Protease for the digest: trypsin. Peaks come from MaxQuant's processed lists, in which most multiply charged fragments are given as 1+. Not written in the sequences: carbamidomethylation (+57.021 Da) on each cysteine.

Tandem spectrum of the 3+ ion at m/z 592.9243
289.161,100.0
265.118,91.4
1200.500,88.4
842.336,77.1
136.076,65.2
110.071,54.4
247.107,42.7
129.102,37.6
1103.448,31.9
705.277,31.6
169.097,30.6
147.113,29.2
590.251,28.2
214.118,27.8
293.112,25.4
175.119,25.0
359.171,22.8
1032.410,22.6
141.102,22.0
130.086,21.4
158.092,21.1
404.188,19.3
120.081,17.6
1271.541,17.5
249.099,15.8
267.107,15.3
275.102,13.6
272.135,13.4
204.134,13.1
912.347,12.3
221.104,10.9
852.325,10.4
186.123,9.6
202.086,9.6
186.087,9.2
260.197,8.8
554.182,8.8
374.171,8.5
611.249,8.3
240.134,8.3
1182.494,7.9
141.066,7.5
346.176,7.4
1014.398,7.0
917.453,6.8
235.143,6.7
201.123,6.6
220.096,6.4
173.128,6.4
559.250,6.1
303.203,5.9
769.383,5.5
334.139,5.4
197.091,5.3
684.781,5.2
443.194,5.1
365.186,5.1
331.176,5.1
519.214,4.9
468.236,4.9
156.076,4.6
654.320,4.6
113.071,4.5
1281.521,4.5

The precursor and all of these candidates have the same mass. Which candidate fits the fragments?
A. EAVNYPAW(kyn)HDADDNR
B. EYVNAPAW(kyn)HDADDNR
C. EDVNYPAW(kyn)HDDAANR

B
Series b and y, matched ions: 10 for A, 12 for B and 2 for C.

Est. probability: 90%
Fragment annotation:
175.12,y1
289.16,y2
404.19,y3
519.21,y4
590.25,y5
705.28,y6
842.34,y7
1032.41,y8
1103.45,y9
1200.50,y10
1271.54,y11
293.11,b2
158.09,y1-NH3
272.14,y2-NH3
1014.40,y8-H2O
1182.49,y10-H2O
684.78,y12-NH3^2+
275.10,b2-H2O
374.17,b3-H2O
559.25,b5-H2O
265.12,a2
141.10,int. AP-CO
169.10,int. AP
186.09,int. NA
186.12,int. VN-CO
214.12,int. VN
240.13,int. APA
359.17,int. PAW(kyn)
110.07,immonium H
136.08,immonium Y